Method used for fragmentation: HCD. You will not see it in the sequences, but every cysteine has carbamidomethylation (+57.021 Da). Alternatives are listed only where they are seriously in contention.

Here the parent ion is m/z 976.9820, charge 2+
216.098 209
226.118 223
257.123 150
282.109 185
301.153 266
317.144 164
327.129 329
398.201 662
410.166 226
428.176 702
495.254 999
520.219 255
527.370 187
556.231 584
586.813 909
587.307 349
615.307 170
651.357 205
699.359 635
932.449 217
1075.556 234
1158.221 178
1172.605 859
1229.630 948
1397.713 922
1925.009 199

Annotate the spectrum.
* 301.15 = y3
* 398.20 = y4
* 495.25 = y5
* 651.36 = y6
* 1075.56 = y10
* 1172.61 = y11
* 586.81 = y11++
* 1229.63 = y12
* 615.31 = y12++
* 1397.71 = y14
* 699.36 = y14++
* 428.18 = b4
* 556.23 = b5
* 282.11 = b3-H2O
* 410.17 = b4-H2O
* 216.10 = internal SQ
* 226.12 = internal QP
* 257.12 = internal QQ
* 317.14 = internal TSQ

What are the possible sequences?
(-17.03)-QTSQQPAGPPAQQRPPPQG
Probability: 0.99

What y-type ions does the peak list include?
y3, y4, y5, y6, y10, y11, y12 and y14.